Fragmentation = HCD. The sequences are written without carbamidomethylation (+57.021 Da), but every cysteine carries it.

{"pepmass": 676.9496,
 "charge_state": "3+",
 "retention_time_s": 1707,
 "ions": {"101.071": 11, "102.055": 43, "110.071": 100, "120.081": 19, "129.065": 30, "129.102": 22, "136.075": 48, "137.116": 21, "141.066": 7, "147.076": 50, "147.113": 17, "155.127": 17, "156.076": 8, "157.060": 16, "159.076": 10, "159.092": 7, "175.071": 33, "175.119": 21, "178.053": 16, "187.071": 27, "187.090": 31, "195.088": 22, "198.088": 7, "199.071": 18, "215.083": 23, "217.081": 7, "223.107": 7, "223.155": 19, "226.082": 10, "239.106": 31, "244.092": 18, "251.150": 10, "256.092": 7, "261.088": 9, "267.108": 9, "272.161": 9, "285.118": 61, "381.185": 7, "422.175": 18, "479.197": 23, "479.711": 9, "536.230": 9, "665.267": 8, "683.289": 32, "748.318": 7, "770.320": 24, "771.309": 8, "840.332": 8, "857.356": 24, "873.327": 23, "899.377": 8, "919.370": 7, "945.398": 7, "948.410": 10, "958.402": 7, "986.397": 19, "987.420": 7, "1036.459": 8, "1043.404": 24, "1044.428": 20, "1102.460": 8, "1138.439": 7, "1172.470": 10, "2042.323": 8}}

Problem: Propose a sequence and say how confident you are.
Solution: SSSSGQ[Deamidated]HGSGLGESSGFGHHE 98%

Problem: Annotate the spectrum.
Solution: {"y2": 285.118, "y3": 422.175, "y4": 479.197, "y6": 683.289, "y7": 770.320, "y8": 857.356, "y9": 986.397, "y10": 1043.404, "b2": 175.071, "b10": 873.327, "b13": 1172.470, "y2-H2O": 267.108, "y6-H2O": 665.267, "y19-NH3^2+": 919.370, "b2-H2O": 157.060, "b3-H2O": 244.092, "a2": 147.076, "int(GQ[Deamidated]-CO)": 159.076, "int(GQ[Deamidated])": 187.071, "int(HG)": 195.088, "int(ES-H2O)": 199.071, "int(ES)": 217.081, "immonium E": 102.055, "immonium H": 110.071, "immonium F": 120.081}